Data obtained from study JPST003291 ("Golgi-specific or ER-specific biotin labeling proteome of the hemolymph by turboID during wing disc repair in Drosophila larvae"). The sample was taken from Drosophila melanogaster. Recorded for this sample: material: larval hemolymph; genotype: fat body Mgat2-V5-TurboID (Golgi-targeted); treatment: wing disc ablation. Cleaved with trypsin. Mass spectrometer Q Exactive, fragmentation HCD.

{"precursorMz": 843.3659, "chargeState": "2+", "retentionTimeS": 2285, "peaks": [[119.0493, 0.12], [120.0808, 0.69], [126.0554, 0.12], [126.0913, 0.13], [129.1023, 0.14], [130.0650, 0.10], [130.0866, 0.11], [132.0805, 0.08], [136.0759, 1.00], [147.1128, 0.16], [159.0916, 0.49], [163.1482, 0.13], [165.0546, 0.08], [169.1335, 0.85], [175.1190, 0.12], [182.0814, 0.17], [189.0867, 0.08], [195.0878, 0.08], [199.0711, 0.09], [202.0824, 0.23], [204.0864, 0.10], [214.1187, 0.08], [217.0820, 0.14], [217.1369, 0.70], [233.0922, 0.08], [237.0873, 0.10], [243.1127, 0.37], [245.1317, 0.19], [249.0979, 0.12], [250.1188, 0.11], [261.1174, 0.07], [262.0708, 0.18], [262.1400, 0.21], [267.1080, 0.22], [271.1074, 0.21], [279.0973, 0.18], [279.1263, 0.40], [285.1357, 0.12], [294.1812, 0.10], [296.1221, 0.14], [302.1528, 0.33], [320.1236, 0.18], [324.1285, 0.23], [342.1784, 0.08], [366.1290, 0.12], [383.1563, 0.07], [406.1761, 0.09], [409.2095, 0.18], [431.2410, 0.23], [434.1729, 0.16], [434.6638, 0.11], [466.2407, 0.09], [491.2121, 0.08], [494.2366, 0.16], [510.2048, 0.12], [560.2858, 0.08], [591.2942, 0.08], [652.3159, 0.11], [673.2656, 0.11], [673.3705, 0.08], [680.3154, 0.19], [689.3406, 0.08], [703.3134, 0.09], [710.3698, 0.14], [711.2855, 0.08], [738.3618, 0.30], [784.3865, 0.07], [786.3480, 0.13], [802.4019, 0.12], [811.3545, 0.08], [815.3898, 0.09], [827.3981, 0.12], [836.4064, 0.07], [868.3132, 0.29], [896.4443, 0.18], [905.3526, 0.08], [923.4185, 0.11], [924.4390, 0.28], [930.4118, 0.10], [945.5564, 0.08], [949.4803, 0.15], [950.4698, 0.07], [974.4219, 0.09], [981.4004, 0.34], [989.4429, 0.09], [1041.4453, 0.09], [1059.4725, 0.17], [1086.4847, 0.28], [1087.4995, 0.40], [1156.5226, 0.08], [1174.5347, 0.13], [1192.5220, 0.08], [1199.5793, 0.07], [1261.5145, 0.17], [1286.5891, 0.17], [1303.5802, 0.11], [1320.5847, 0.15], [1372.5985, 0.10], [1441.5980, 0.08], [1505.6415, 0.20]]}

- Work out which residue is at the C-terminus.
  The residue is tyrosine (Y).

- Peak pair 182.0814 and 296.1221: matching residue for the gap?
  The separation is 114.0407, consistent with asparagine (N) at residue mass 114.0429.

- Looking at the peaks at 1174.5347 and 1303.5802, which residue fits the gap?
  A gap of 129.0455 fits glutamate (E), residue mass 129.0426.

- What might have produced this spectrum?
    LMGLGEHWYSESNY, 99%

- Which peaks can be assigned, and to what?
  182.0814 is y1; 296.1221 is y2; 383.1563 is y3; 1441.5980 is y12; 245.1317 is b2; 302.1528 is b3; 738.3618 is b7; 924.4390 is b8; 1087.4995 is b9; 1174.5347 is b10; 1303.5802 is b11; 279.0973 is y2-NH3; 366.1290 is y3-NH3; 1156.5226 is b10-H2O; 1372.5985 is b12-H2O; 217.1369 is a2; 710.3698 is a7; 896.4443 is a8; 324.1285 is internal GEH; 136.0759 is immonium Y; 159.0916 is immonium W

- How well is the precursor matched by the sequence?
  m/z (calc) = 843.3669; error = -1.1 ppm.

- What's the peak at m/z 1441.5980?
  What appears at m/z 1441.5980 is y12, namely the last 12 residues (GLGEHWYSESNY), charge 1+.

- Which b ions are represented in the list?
  b2, b3, b7, b8, b9, b10 and b11.

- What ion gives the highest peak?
  m/z 136.0759: immonium Y, the immonium ion of tyrosine.